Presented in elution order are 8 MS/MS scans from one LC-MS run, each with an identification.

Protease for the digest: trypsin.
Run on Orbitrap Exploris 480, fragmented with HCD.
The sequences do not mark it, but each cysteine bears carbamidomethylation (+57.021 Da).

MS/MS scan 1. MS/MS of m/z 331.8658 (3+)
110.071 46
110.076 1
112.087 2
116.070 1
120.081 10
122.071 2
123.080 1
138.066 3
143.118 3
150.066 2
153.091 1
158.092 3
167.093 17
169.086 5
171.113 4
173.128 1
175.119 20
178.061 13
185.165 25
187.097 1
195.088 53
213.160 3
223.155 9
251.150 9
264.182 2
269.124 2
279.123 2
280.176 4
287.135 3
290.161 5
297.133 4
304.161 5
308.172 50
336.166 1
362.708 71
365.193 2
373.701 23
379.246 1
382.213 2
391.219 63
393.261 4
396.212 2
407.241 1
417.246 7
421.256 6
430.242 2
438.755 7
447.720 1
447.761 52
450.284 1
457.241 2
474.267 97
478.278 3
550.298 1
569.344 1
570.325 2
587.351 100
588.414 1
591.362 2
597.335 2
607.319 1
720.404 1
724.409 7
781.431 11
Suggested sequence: VLGHLGLER
Conf.: 0.99
Calculated monoisotopic mass: 992.5767 Da | Intensity explained: 86% | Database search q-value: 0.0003 | Measured neutral mass: 992.576 Da
What each peak is:
110.071 46 immonium H
110.076 1 none
112.087 2 immonium R-NH3
116.070 1 none
120.081 10 none
122.071 2 none
123.080 1 none
138.066 3 none
143.118 3 LG-CO internal
150.066 2 none
153.091 1 none
158.092 3 y1-NH3
167.093 17 GH-CO internal
169.086 5 none
171.113 4 LG internal
173.128 1 none
175.119 20 y1
178.061 13 none
185.165 25 a2
187.097 1 none
195.088 53 GH internal
213.160 3 b2
223.155 9 HL-CO internal
251.150 9 HL internal
264.182 2 none
269.124 2 none
279.123 2 none
280.176 4 none
287.135 3 y2-NH3
290.161 5 none
297.133 4 none
304.161 5 y2
308.172 50 LGH internal
336.166 1 none
362.708 71 y6(2+)
365.193 2 GHLG internal
373.701 23 none
379.246 1 a4
382.213 2 y7-H2O(2+)
391.219 63 y7(2+)
393.261 4 none
396.212 2 none
407.241 1 b4
417.246 7 y3
421.256 6 LGHL internal
430.242 2 none
438.755 7 y8-H2O(2+)
447.720 1 none
447.761 52 y8(2+)
450.284 1 none
457.241 2 y4-NH3
474.267 97 y4
478.278 3 none
550.298 1 none
569.344 1 y5-H2O
570.325 2 y5-NH3
587.351 100 y5
588.414 1 none
591.362 2 none
597.335 2 none
607.319 1 none
720.404 1 none
724.409 7 y6
781.431 11 y7

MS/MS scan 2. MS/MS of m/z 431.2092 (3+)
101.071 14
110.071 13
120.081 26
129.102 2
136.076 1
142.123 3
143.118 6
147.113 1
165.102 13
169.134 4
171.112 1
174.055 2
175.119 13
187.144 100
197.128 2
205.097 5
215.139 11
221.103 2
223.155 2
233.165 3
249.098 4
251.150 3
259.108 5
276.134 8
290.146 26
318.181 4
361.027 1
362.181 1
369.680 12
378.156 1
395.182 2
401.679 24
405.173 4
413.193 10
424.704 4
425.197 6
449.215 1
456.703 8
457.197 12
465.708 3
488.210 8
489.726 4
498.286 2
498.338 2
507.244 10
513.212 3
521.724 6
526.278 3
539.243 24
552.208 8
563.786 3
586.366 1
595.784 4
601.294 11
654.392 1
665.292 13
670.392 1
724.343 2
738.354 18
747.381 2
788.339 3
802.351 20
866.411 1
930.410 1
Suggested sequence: TLFQHLM[+15.9949]DDR
Conf.: 0.99
Calculated monoisotopic mass: 1290.6027 Da | Intensity explained: 81% | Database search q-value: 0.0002 | Species: Streptomyces albidoflavus | Measured neutral mass: 1290.606 Da
What each peak is:
101.071 14 immonium Q
110.071 13 immonium H
120.081 26 immonium F
129.102 2 none
136.076 1 none
142.123 3 none
143.118 6 none
147.113 1 none
165.102 13 none
169.134 4 none
171.112 1 none
174.055 2 none
175.119 13 y1
187.144 100 a2
197.128 2 b2-H2O
205.097 5 none
215.139 11 b2
221.103 2 none
223.155 2 HL-CO internal
233.165 3 none
249.098 4 none
251.150 3 HL internal
259.108 5 none
276.134 8 FQ internal
290.146 26 y2
318.181 4 none
361.027 1 none
362.181 1 none
369.680 12 y6-CH4SO(2+)
378.156 1 none
395.182 2 none
401.679 24 y6(2+)
405.173 4 y3
413.193 10 FQH internal
424.704 4 none
425.197 6 none
449.215 1 none
456.703 8 y7-H2O(2+)
457.197 12 y7-NH3(2+)
465.708 3 y7(2+)
488.210 8 y4-CH4SO
489.726 4 none
498.286 2 none
498.338 2 none
507.244 10 y8-CH4SO(2+)
513.212 3 HLM[+15.9949]D internal
521.724 6 none
526.278 3 LFQH internal
539.243 24 y8(2+)
552.208 8 y4
563.786 3 y9-CH4SO(2+)
586.366 1 none
595.784 4 y9(2+)
601.294 11 y5-CH4SO
654.392 1 none
665.292 13 y5
670.392 1 none
724.343 2 none
738.354 18 y6-CH4SO
747.381 2 none
788.339 3 none
802.351 20 y6
866.411 1 y7-CH4SO
930.410 1 y7

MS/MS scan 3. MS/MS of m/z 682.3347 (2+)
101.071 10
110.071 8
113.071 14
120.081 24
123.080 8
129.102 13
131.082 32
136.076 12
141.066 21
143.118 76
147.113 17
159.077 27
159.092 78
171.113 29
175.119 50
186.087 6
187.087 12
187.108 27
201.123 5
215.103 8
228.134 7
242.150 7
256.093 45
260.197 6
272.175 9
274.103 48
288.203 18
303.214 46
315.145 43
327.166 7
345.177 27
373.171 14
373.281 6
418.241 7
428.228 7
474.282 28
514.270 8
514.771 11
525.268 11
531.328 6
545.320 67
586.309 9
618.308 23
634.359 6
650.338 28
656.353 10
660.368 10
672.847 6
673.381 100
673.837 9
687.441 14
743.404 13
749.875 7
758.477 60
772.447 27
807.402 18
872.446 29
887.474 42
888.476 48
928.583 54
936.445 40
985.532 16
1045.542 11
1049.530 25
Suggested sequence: GAWLEM[+15.9949]EIDKR
Conf.: 0.99
Calculated monoisotopic mass: 1362.6602 Da | Intensity explained: 31% | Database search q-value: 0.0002 | Measured neutral mass: 1362.655 Da
What each peak is:
101.071 10 a2
110.071 8 none
113.071 14 none
120.081 24 none
123.080 8 none
129.102 13 none
131.082 32 none
136.076 12 none
141.066 21 none
143.118 76 none
147.113 17 none
159.077 27 none
159.092 78 immonium W
171.113 29 none
175.119 50 y1
186.087 6 none
187.087 12 none
187.108 27 none
201.123 5 none
215.103 8 none
228.134 7 none
242.150 7 none
256.093 45 none
260.197 6 none
272.175 9 none
274.103 48 none
288.203 18 none
303.214 46 y2
315.145 43 b3
327.166 7 none
345.177 27 none
373.171 14 none
373.281 6 none
418.241 7 y3
428.228 7 b4
474.282 28 none
514.270 8 none
514.771 11 none
525.268 11 y8(2+)
531.328 6 y4
545.320 67 none
586.309 9 y9-CH4SO(2+)
618.308 23 y9(2+)
634.359 6 none
650.338 28 precursor-CH4SO(2+)
656.353 10 none
660.368 10 y5
672.847 6 none
673.381 100 none
673.837 9 none
687.441 14 none
743.404 13 y6-CH4SO
749.875 7 none
758.477 60 none
772.447 27 none
807.402 18 y6
872.446 29 y7-CH4SO
887.474 42 none
888.476 48 none
928.583 54 none
936.445 40 y7
985.532 16 y8-CH4SO
1045.542 11 none
1049.530 25 y8

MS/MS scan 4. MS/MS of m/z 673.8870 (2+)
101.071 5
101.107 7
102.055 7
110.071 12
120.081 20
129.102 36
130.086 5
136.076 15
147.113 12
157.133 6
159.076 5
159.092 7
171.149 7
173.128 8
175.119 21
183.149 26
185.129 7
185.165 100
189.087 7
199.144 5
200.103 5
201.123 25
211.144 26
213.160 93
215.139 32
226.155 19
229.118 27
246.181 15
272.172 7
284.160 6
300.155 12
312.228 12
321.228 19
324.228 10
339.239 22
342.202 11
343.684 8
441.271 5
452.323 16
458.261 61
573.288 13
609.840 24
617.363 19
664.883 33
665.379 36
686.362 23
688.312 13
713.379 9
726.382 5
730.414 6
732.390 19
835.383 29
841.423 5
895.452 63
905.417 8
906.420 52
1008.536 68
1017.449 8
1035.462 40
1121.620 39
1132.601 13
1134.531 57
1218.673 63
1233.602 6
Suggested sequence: KPIIYDVETLR
Conf.: 0.99
Calculated monoisotopic mass: 1345.7606 Da | Intensity explained: 36% | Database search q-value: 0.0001 | Measured neutral mass: 1345.759 Da
What each peak is:
101.071 5 none
101.107 7 a1
102.055 7 immonium E
110.071 12 none
120.081 20 none
129.102 36 none
130.086 5 none
136.076 15 immonium Y
147.113 12 none
157.133 6 none
159.076 5 none
159.092 7 none
171.149 7 none
173.128 8 none
175.119 21 y1
183.149 26 none
185.129 7 none
185.165 100 none
189.087 7 none
199.144 5 none
200.103 5 none
201.123 25 none
211.144 26 none
213.160 93 none
215.139 32 none
226.155 19 b2
229.118 27 none
246.181 15 none
272.172 7 none
284.160 6 none
300.155 12 none
312.228 12 none
321.228 19 b3-H2O
324.228 10 PII internal
339.239 22 b3
342.202 11 none
343.684 8 none
441.271 5 none
452.323 16 b4
458.261 61 none
573.288 13 none
609.840 24 y10(2+)
617.363 19 y5
664.883 33 precursor-H2O(2+)
665.379 36 precursor-NH3(2+)
686.362 23 none
688.312 13 none
713.379 9 none
726.382 5 none
730.414 6 b6
732.390 19 y6
835.383 29 none
841.423 5 none
895.452 63 y7
905.417 8 none
906.420 52 none
1008.536 68 y8
1017.449 8 none
1035.462 40 none
1121.620 39 y9
1132.601 13 none
1134.531 57 none
1218.673 63 y10
1233.602 6 none
Another precursor seems to contribute: IVVEAFDDPDVK (2+), giving 147.113: y1, 213.160: b2, 246.181: y2, 312.228: b3, 441.271: b4, 458.261: y4, 573.288: y5, 688.312: y6, 835.383: y7, 906.420: y8, 1035.462: y9, 1134.531: y10, 1233.602: y11

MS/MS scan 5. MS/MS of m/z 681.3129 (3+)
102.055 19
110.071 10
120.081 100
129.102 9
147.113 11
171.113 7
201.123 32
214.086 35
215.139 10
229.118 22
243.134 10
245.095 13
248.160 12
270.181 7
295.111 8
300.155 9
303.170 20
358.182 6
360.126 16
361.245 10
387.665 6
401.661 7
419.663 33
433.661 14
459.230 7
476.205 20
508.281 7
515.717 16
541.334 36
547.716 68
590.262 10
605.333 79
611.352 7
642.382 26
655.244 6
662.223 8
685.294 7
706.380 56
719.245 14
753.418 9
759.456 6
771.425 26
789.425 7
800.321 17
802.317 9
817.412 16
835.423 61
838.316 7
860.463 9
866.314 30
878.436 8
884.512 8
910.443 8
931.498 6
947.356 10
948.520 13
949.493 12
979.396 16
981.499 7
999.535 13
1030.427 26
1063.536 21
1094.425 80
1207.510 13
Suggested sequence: FM[+15.9949]DDHGFLDIETPM[+15.9949]LTK
Conf.: 0.99
Calculated monoisotopic mass: 2040.9173 Da | Intensity explained: 78% | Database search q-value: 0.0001 | Measured neutral mass: 2040.917 Da
What each peak is:
102.055 19 immonium E
110.071 10 immonium H
120.081 100 immonium F
129.102 9 y1-H2O
147.113 11 y1
171.113 7 none
201.123 32 LD-CO internal
214.086 35 none
215.139 10 LT internal
229.118 22 LD internal
243.134 10 IE internal
245.095 13 PM[+15.9949] internal
248.160 12 y2
270.181 7 none
295.111 8 b2
300.155 9 none
303.170 20 y5(2+)
358.182 6 PM[+15.9949]L internal
360.126 16 b6(2+)
361.245 10 y3
387.665 6 none
401.661 7 none
419.663 33 none
433.661 14 b7(2+)
459.230 7 TPM[+15.9949]L internal
476.205 20 none
508.281 7 y4
515.717 16 none
541.334 36 y5-CH4SO
547.716 68 b9(2+)
590.262 10 none
605.333 79 y5
611.352 7 none
642.382 26 y6-CH4SO
655.244 6 b6-CH4SO
662.223 8 b5
685.294 7 none
706.380 56 y6
719.245 14 b6
753.418 9 none
759.456 6 none
771.425 26 y7-CH4SO
789.425 7 none
800.321 17 none
802.317 9 b7-CH4SO
817.412 16 y7-H2O
835.423 61 y7
838.316 7 a7
860.463 9 none
866.314 30 b7
878.436 8 none
884.512 8 y8-CH4SO
910.443 8 none
931.498 6 none
947.356 10 none
948.520 13 none
949.493 12 none
979.396 16 b8
981.499 7 none
999.535 13 y9-CH4SO
1030.427 26 b9-CH4SO
1063.536 21 y9
1094.425 80 b9
1207.510 13 b10

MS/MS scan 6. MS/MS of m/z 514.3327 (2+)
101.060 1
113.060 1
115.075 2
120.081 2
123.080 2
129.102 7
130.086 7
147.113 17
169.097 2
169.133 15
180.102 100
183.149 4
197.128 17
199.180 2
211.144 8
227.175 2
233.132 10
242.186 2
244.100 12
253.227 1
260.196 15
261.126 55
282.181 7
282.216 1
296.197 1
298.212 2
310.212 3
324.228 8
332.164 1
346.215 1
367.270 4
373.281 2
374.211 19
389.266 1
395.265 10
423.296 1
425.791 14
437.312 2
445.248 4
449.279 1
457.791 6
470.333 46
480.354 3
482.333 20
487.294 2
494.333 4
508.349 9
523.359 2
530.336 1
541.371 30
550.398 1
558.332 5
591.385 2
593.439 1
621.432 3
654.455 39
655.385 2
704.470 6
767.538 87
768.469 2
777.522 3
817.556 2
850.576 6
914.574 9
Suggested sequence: LM[+15.9949]LLAPIIK
Conf.: 0.99
Calculated monoisotopic mass: 1026.6511 Da | Intensity explained: 74% | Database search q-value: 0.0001 | Measured neutral mass: 1026.651 Da
What each peak is:
101.060 1 none
113.060 1 none
115.075 2 none
120.081 2 none
123.080 2 none
129.102 7 y1-H2O
130.086 7 y1-NH3
147.113 17 y1
169.097 2 AP internal
169.133 15 none
180.102 100 none
183.149 4 PI-CO internal
197.128 17 b2-CH4SO
199.180 2 LL-CO internal
211.144 8 PI internal
227.175 2 LL internal
233.132 10 a2
242.186 2 y2-H2O
244.100 12 none
253.227 1 none
260.196 15 y2
261.126 55 b2
282.181 7 LAP internal
282.216 1 none
296.197 1 none
298.212 2 LLA internal
310.212 3 b3-CH4SO
324.228 8 PII internal
332.164 1 none
346.215 1 a3
367.270 4 none
373.281 2 y3
374.211 19 b3
389.266 1 none
395.265 10 LLAP internal
423.296 1 b4-CH4SO
425.791 14 y8-CH4SO(2+)
437.312 2 none
445.248 4 M[+15.9949]LLA internal
449.279 1 y8-NH3(2+)
457.791 6 y8(2+)
470.333 46 y4
480.354 3 none
482.333 20 precursor-CH4SO(2+)
487.294 2 b4
494.333 4 b5-CH4SO
508.349 9 none
523.359 2 none
530.336 1 a5
541.371 30 y5
550.398 1 none
558.332 5 b5
591.385 2 b6-CH4SO
593.439 1 none
621.432 3 none
654.455 39 y6
655.385 2 b6
704.470 6 b7-CH4SO
767.538 87 y7
768.469 2 b7
777.522 3 none
817.556 2 b8-CH4SO
850.576 6 y8-CH4SO
914.574 9 y8

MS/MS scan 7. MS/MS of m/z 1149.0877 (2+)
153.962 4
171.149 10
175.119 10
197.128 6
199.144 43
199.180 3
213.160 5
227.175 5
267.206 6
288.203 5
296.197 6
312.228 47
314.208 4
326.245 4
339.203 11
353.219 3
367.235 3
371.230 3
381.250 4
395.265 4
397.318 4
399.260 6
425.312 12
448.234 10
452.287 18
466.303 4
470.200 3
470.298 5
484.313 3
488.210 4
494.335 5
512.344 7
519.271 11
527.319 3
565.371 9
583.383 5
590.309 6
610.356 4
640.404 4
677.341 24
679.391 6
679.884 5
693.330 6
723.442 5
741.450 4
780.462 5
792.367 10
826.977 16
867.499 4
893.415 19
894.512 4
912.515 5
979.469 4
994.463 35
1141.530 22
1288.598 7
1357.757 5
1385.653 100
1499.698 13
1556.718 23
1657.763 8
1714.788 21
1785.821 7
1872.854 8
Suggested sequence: VVILSAGTGNPFFTTDSAACLR
Conf.: 0.99
Calculated monoisotopic mass: 2296.1522 Da | Intensity explained: 80% | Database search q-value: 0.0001 | Measured neutral mass: 2296.161 Da
What each peak is:
153.962 4 none
171.149 10 a2
175.119 10 y1
197.128 6 none
199.144 43 b2
199.180 3 IL-CO internal
213.160 5 VI internal
227.175 5 IL internal
267.206 6 none
288.203 5 y2
296.197 6 ILS-H2O internal
312.228 47 b3
314.208 4 ILS internal
326.245 4 VIL internal
339.203 11 none
353.219 3 none
367.235 3 none
371.230 3 none
381.250 4 none
395.265 4 none
397.318 4 a4
399.260 6 none
425.312 12 b4
448.234 10 y3
452.287 18 none
466.303 4 none
470.200 3 none
470.298 5 none
484.313 3 none
488.210 4 none
494.335 5 b5-H2O
512.344 7 b5
519.271 11 y4
527.319 3 none
565.371 9 b6-H2O
583.383 5 b6
590.309 6 y5
610.356 4 none
640.404 4 b7
677.341 24 y6
679.391 6 none
679.884 5 none
693.330 6 y12(2+)
723.442 5 b8-H2O
741.450 4 b8
780.462 5 b9-H2O
792.367 10 y7
826.977 16 none
867.499 4 none
893.415 19 y8
894.512 4 b10-H2O
912.515 5 b10
979.469 4 none
994.463 35 y9
1141.530 22 y10
1288.598 7 y11
1357.757 5 none
1385.653 100 y12
1499.698 13 y13
1556.718 23 y14
1657.763 8 y15
1714.788 21 y16
1785.821 7 y17
1872.854 8 y18

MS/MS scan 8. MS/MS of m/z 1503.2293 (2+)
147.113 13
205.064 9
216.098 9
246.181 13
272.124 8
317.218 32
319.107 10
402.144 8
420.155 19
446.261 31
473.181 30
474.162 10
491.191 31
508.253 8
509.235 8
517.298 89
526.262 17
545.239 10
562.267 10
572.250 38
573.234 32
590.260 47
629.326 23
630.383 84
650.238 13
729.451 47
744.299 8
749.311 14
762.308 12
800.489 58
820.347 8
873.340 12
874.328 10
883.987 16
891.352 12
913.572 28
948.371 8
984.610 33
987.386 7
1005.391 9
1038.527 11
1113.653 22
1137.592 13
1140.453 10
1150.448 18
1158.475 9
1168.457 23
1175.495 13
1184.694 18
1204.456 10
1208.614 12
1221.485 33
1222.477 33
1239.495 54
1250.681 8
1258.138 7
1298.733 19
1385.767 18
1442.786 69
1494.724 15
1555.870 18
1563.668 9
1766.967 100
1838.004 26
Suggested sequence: GM[+15.9949]NTAVGDEGGYAPNLGSNAEALAVIAEAVK
Conf.: 0.99
Calculated monoisotopic mass: 3004.4448 Da | Intensity explained: 90% | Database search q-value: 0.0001 | Measured neutral mass: 3004.444 Da
What each peak is:
147.113 13 y1
205.064 9 b2
216.098 9 NT internal
246.181 13 y2
272.124 8 VGD internal
317.218 32 y3
319.107 10 b3
402.144 8 b4-H2O
420.155 19 b4
446.261 31 y4
473.181 30 b5-H2O
474.162 10 b5-NH3
491.191 31 b5
508.253 8 none
509.235 8 none
517.298 89 y5
526.262 17 b6-CH4SO
545.239 10 none
562.267 10 a6
572.250 38 b6-H2O
573.234 32 b6-NH3
590.260 47 b6
629.326 23 none
630.383 84 y6
650.238 13 none
729.451 47 y7
744.299 8 b8-H2O
749.311 14 none
762.308 12 b8
800.489 58 y8
820.347 8 none
873.340 12 b9-H2O
874.328 10 b9-NH3
883.987 16 y18(2+)
891.352 12 b9
913.572 28 y9
948.371 8 b10
984.610 33 y10
987.386 7 b11-H2O
1005.391 9 b11
1038.527 11 none
1113.653 22 y11
1137.592 13 none
1140.453 10 none
1150.448 18 b12-H2O
1158.475 9 none
1168.457 23 b12
1175.495 13 b13-CH4SO
1184.694 18 y12
1204.456 10 none
1208.614 12 y25(2+)
1221.485 33 b13-H2O
1222.477 33 b13-NH3
1239.495 54 b13
1250.681 8 none
1258.138 7 y26(2+)
1298.733 19 y13
1385.767 18 y14
1442.786 69 y15
1494.724 15 precursor-NH3(2+)
1555.870 18 y16
1563.668 9 b16
1766.967 100 y18
1838.004 26 y19